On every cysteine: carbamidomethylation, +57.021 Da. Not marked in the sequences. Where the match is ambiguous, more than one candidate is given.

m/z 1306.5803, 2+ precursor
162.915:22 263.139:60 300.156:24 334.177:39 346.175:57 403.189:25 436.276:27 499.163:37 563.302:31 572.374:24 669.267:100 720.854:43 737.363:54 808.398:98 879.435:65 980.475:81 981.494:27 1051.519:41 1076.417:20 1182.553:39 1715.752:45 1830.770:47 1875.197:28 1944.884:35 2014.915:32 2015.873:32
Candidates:
* LCYVALDFEQEM[+15.9949]AM[+15.9949]AASSSSLEK, low, 60%
* anything else, low, 40%
Neutral mass: 2611.146 Da
Fragment assignments: int. ALD = 300.16; int. YVA = 334.18; y5 = 563.30; y7 = 737.36; y8 = 808.40; y9 = 879.44

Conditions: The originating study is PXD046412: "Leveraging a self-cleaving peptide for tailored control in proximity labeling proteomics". Species of origin: Homo sapiens. Experimental condition: material: cells; extract: streptavidin pull-down of biotinylated proteins. The peptides result from digestion with trypsin. Mass spectrometer used: Q Exactive HF. Processing: isotope clusters collapsed and converted to charge 1; other peaks left as measured.